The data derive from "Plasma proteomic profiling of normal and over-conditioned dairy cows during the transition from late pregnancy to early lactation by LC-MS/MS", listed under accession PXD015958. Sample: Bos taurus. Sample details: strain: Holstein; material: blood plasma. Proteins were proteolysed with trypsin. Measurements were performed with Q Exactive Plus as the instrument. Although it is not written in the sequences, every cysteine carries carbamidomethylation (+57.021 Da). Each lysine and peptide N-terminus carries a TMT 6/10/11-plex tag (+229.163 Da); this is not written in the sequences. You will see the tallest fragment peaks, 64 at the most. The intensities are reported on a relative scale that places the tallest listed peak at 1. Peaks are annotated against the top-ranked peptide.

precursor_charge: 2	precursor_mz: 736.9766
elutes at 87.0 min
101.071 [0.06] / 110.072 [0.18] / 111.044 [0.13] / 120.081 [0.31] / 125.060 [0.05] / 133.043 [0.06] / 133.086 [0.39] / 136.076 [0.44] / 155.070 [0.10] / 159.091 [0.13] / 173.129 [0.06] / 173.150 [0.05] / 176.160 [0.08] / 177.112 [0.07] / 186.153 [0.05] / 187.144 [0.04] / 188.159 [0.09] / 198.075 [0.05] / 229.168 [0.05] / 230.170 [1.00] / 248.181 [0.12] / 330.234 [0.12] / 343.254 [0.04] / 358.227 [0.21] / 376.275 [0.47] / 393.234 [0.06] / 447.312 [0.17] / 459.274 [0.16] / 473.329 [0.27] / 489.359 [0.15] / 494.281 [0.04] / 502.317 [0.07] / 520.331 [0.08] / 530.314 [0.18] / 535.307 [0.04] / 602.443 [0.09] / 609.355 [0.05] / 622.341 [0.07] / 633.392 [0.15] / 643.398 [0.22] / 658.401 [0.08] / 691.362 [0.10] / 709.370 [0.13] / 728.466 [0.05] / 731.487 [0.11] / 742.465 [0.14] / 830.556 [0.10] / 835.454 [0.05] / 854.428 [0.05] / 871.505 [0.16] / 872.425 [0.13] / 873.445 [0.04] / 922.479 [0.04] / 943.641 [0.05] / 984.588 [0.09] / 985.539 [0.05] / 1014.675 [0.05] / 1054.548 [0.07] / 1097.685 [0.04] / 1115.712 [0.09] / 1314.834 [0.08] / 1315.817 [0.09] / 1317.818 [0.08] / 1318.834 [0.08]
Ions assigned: 376.275 (y1+ +K), 489.359 (y2+ +L), 602.443 (y3+ +L), 731.487 (y4+ +E), 830.556 (y5+ +V), 943.641 (y6+ +L), 1014.675 (y7+ +A), 1115.712 (y8+ +T), 358.227 (b1+ +Q), 459.274 (b2+ +T), 530.314 (b3+ +A), 643.398 (b4+ +L), 742.465 (b5+ +V), 871.505 (b6+ +E), 984.588 (b7+ +L), 1097.685 (b8+ +L), 330.234 (a1+), 502.317 (a3+), 728.466 (parent-NH3++), 101.071 (immonium Q), 230.170 (intact tag)
Call: QTALVELLK, 0.99
Formula: C62[13C]8H123N13[15N]2O18; Cleavages seen: 8 of 8; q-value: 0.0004; Protein's organism: Bos taurus; Neutral mass: 1471.939 Da; Residues whose order the peaks leave open: none